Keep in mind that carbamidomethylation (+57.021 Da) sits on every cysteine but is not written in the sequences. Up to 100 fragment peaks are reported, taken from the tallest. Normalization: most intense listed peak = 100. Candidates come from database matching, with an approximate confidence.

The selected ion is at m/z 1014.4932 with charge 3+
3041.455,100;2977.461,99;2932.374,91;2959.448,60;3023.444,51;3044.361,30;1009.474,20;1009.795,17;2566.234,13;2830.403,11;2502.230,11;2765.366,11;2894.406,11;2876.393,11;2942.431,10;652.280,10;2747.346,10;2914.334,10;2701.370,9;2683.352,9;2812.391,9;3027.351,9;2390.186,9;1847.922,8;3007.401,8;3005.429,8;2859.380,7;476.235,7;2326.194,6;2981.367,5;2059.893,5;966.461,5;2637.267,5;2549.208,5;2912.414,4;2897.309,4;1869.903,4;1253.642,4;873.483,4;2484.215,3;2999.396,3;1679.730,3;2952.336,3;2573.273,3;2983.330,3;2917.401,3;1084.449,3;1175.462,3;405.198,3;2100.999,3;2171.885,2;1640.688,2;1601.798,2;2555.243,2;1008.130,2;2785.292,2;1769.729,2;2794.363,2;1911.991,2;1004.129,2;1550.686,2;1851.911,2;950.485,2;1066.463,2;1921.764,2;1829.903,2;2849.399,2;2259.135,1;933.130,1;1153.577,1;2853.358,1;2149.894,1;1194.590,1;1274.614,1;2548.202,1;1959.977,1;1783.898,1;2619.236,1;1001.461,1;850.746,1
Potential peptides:
1. HNERDRRIYANM[Oxidation]FKKFAEQDAKEE | 0.90
PTMs: oxidation on M12
Chemical formula: C130H201N41O42S
Bond coverage: 7 of 23
Protein match: Peptidyl-prolyl cis-trans isomerase FKBP5 (FKBP5, Q13451)
Protein positions: 401-424
Taxon: Homo sapiens
Neutral mass: 3040.458 Da
Order not shown by the fragments: H1-D5, R6-K14, F16-D20
Fragment assignments: 3041.455: parent | 2566.234: b20 | 2830.403: b23-CH4SO | 2502.230: b20-CH4SO | 2765.366: b22 | 2894.406: b23 | 2876.393: b23-H2O | 652.280: b5 | 2747.346: b22-H2O | 2701.370: b22-CH4SO | 2390.186: y19 | 1847.922: b14 | 476.235: y4 | 2326.194: y19-CH4SO | 2637.267: b21 | 2549.208: b20-NH3 | 2573.273: b21-CH4SO | 405.198: y3 | 1911.991: b15-CH4SO | 1066.463: y9 | 1829.903: b14-H2O | 1274.614: b20-H2O++ | 2548.202: b20-H2O | 1783.898: b14-CH4SO

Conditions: The sample originates from Homo sapiens. The sample: strain: HEK 293T cells (expression host); material: purified recombinant Sgk3 protein; extract: GluC digest. Digestion was done with Glu-C. Recorded on Q Exactive. Peaks come from MaxQuant's processed lists, in which most multiply charged fragments are given as 1+.